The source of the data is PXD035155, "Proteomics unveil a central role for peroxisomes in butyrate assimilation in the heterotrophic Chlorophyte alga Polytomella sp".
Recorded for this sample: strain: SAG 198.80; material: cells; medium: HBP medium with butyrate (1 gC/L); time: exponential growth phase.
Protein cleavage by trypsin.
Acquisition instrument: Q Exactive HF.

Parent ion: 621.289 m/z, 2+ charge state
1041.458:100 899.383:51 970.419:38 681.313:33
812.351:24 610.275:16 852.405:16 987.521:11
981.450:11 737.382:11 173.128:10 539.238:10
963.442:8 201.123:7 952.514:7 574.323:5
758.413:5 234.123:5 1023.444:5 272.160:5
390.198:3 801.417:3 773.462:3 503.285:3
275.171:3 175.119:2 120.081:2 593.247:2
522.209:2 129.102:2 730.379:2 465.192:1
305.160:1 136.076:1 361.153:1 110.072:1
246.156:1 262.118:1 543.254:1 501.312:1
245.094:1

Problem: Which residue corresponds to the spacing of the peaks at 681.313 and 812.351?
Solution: They sit 131.038 apart, and that matches methionine (M) (residue mass 131.040).

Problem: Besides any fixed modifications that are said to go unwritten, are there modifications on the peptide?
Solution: Yep: carbamidomethylation on C10.

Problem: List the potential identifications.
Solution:
  TVAASMAAGC(+57.02)FR, probability 0.99

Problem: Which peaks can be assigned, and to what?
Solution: immonium F (120.08), a2 (173.13), y1 (175.12), b2 (201.12), b3 (272.16), y2-NH3 (305.16), AASM internal (361.15), y3-NH3 (465.19), y4-NH3 (522.21), y4 (539.24), b6-H2O (543.25), y5-NH3 (593.25), y5 (610.28), y6 (681.31), y7 (812.35), y8 (899.38), y9 (970.42), y10-H2O (1023.44), y10 (1041.46)

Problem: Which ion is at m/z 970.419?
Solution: The signal at m/z 970.419 corresponds to y9, namely the last 9 residues (ASMAAGCFR), charge 1+.